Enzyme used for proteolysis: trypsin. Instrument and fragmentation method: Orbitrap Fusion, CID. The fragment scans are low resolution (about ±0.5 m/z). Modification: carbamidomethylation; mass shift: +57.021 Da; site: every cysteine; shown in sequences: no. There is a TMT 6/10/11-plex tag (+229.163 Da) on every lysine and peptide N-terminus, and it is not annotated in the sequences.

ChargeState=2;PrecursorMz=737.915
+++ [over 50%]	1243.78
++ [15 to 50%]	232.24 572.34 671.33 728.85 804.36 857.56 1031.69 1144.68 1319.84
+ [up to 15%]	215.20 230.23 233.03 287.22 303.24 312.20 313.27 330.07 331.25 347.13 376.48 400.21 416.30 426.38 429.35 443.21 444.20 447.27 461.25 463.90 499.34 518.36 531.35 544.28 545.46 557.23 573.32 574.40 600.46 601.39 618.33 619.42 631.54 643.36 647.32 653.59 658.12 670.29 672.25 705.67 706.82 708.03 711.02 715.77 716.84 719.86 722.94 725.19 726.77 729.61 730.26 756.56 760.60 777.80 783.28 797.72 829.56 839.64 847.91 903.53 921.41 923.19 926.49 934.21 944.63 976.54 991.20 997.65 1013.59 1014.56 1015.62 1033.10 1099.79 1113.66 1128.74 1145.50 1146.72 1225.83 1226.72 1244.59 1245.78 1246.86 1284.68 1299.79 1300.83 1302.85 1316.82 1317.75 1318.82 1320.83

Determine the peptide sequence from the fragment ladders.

The precursor ion at m/z 737.915 carries charge 2+, so its neutral mass is 1473.815 Da.

y ions read from the C-terminal end; the starting point is water plus a proton (19.018):
y2 232.24: +213.22 = possibly G + R, or N + V
y3 347.13: +114.89 = D
y5 531.35: +184.22 = possibly A + L/I, or P + S
y6 618.33: +86.98 = S
y7 804.36: +186.03 = W
y8 903.53: +99.17 = V
y9 1031.69: +128.16 = Q
y10 1144.68: +112.99 = L/I
MH+ minus the last y ion: 330.14 = T with the terminal +229.16

With a proton (1.007) as the starting point, the b ladder from the N-terminus reads:
b1 331.25: +330.24 = T with the terminal +229.16
b2 444.20: +112.95 = L/I
b3 572.34: +128.14 = Q
b4 671.33: +98.99 = V
b5 857.56: +186.23 = W
b6 944.63: +87.07 = S
b7 1015.62: +70.99 = A
b8 1128.74: +113.12 = L/I
b9 1243.78: +115.04 = D
b10 1300.83: +57.05 = G
Subtracting water and the last b ion from MH+: 155.98 = R

The peptide comes out as TIQVWSAIDGR, calculated mass 1473.814 Da. These steps cannot tell L from I.

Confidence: firm, 99%
Fragment ions: 232.24: y2, 303.24: a1, 331.25: b1, 347.13: y3, 416.30: a2, 426.38: b2-H2O, 444.20: b2, 531.35: y5, 572.34: b3, 573.32: b3 isotope, 618.33: y6, 619.42: y6 isotope, 671.33: b4, 672.25: b4 isotope, 728.85: prec-H2O^2, 804.36: y7, 829.56: a5, 857.56: b5, 903.53: y8, 926.49: b6-H2O, 944.63: b6, 997.65: b7-H2O, 1014.56: y9-NH3, 1015.62: b7, 1031.69: y9, 1128.74: b8, 1144.68: y10, 1145.50: y10 isotope, 1225.83: b9-H2O, 1243.78: b9, 1244.59: b9 isotope, 1300.83: b10